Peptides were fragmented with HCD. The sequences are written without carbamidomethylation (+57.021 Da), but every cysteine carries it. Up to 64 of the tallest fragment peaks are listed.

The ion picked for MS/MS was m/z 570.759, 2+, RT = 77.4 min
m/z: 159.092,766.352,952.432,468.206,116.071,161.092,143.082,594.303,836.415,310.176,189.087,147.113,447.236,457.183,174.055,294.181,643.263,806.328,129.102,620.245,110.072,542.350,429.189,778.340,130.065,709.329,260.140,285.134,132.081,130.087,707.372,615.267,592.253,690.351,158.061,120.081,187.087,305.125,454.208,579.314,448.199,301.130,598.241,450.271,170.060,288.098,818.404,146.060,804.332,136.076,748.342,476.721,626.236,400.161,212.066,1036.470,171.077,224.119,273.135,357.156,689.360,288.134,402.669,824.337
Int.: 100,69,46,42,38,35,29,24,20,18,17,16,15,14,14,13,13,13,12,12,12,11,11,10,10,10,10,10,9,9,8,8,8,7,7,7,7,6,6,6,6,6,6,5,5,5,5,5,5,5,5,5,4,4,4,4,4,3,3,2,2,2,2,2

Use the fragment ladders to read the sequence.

The precursor is at m/z 570.759, its charge is 2+, and its neutral mass is 1139.503 Da.

From the C-terminus, the y series, with water plus one proton (19.018) as its origin:
y1 147.113: +128.095 = K
y2 310.176: +163.063 = Y
y3 447.236: +137.060 = H
y4 594.303: +147.067 = F
y5 709.329: +115.026 = possibly D
y6 766.352: +57.023 = G
y7 952.432: +186.080 = W
Last y ion to MH+: 188.08 = perhaps G + M, or S + T (order unknown)

The steps fix <gap 188.08>WG<gap 115.026>FHYK, where a mass stands for residues that they leave open.

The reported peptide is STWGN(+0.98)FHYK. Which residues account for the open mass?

- ST: calculated 188.080, observed 188.08
- N(+0.98): calculated 115.027, observed 115.026
Peptide mass: 1139.504 Da (calculated).

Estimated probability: 99%
Assigned peaks: 110.072 [H immonium], 120.081 [F immonium], 129.102 [y1-H2O], 130.087 [y1-NH3], 136.076 [Y immonium], 147.113 [y1], 159.092 [W immonium], 161.092 [a2], 171.077 [b2-H2O], 189.087 [b2], 260.140 [TW-CO internal], 273.135 [HY-CO internal], 285.134 [FH internal], 288.134 [TW internal], 301.130 [HY internal], 310.176 [y2], 357.156 [b3-H2O], 400.161 [N(+0.98)FH internal], 447.236 [y3], 448.199 [FHY internal], 457.183 [GN(+0.98)FH internal], 468.206 [y7-NH3 2+], 476.721 [y7 2+], 594.303 [y4], 709.329 [y5], 766.352 [y6], 952.432 [y7]